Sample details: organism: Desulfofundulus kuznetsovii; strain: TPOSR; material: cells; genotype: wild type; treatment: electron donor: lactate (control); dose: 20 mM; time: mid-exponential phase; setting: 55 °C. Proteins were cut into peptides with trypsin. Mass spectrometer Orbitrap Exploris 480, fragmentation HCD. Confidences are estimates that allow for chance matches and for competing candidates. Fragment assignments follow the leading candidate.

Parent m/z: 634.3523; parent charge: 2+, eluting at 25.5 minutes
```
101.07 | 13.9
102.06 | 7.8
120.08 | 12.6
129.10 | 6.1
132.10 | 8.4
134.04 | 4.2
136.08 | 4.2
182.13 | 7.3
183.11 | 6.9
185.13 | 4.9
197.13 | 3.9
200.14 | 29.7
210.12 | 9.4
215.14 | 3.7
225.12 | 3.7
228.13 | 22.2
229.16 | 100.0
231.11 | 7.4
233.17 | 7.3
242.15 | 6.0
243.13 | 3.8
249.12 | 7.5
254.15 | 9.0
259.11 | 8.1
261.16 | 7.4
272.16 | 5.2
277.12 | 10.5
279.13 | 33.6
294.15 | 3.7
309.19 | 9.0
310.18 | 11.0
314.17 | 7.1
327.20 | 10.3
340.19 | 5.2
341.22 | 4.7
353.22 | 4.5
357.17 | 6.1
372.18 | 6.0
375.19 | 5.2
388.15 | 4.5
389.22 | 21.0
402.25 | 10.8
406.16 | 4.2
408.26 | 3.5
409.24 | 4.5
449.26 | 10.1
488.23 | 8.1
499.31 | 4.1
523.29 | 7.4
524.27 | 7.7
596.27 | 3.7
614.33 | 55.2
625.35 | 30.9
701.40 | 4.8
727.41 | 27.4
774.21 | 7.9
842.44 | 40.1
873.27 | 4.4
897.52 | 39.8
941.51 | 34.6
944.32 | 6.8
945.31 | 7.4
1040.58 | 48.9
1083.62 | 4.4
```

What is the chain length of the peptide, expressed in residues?
12 residues in total.

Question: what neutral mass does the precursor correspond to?
That works out to 1266.690 Da: (m/z − 1.00728) × 2.

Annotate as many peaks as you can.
[(402.25, "y4"), (614.33, "y6"), (727.41, "y7"), (842.44, "y8"), (941.51, "y9"), (1040.58, "y10"), (228.13, "b2"), (327.20, "b3"), (210.12, "b2-H2O"), (309.19, "b3-H2O"), (310.18, "b3-NH3"), (408.26, "b4-H2O"), (409.24, "b4-NH3"), (523.29, "b5-H2O"), (524.27, "b5-NH3"), (101.07, "a1"), (200.14, "a2"), (625.35, "prec-H2O^2"), (314.17, "int VVD")]

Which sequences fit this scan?
  QVVVDIPDVAGR - 90%

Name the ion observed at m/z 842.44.
m/z 842.44 is y8: the last 8 residues (DIPDVAGR), charge 1+.

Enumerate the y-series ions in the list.
y4, y6, y7, y8, y9 and y10.

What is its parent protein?
ATP-dependent zinc metalloprotease FtsH (ftsH, A0A1M6DXY9, Desulfofundulus thermosubterraneus), residues 323 to 334.

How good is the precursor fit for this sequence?
From the calculated m/z, 634.3539, an error of -2.5 ppm follows.